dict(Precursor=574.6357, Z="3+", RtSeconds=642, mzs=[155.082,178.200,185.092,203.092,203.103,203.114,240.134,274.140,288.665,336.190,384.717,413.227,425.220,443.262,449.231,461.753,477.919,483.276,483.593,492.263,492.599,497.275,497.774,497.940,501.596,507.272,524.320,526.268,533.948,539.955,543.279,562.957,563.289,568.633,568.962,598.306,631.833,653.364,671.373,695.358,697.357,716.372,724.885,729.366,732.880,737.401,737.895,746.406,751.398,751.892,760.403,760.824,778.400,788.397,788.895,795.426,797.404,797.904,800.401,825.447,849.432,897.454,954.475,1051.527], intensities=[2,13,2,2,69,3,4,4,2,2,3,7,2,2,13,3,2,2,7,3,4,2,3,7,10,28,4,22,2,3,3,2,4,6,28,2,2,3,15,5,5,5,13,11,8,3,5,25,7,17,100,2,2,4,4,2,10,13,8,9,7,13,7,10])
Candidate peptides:
1. KEGKVEPGPAGRQNAPS (99%)
Intensity explained: 73% | Cleavages seen: 10 of 16 | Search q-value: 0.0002 | Protein: Rubredoxin-like domain-containing protein (LOC112279162, A9RGA3) | Residues: 54-70 | Organism: Physcomitrium patens | Order taken from the database: G3-K4, V5-E6, G11-N14, P16-S17
Peak labels:
203.103  y2 +PS
274.140  y3 +A
729.366  y7
800.401  y8 +A
897.454  y9 +P
449.231  y9(2+)
954.475  y10 +G
1051.527  y11 +P
526.268  y11(2+)
732.880  y15(2+)
797.404  y16(2+) +E
443.262  b4
671.373  b6 +VE
336.190  b6(2+)
384.717  b7(2+) +P
825.447  b8 +G
413.227  b8(2+)
461.753  b9(2+) +P
497.275  b10(2+) +A
724.885  b14(2+)
760.403  b15(2+) +A
185.092  y2-18
788.397  y16-18(2+)
788.895  y16-17(2+)
240.134  b2-18
524.320  b5-18
653.364  b6-18
751.398  b7-17
716.372  b14-17(2+)
751.892  b15-17(2+)
568.633  precursor-18(3+)
568.962  precursor-17(3+)
155.082  int(PG)
797.904  y16(2+) M+1

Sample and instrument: The biological source of the sample is Physcomitrium patens. Conditions of this sample: material: gametophore; extract: endogenous peptides. The experiment did not involve protease digestion of the sample. The peptide ions were fragmented by HCD; the mass spectrometer was Q Exactive HF.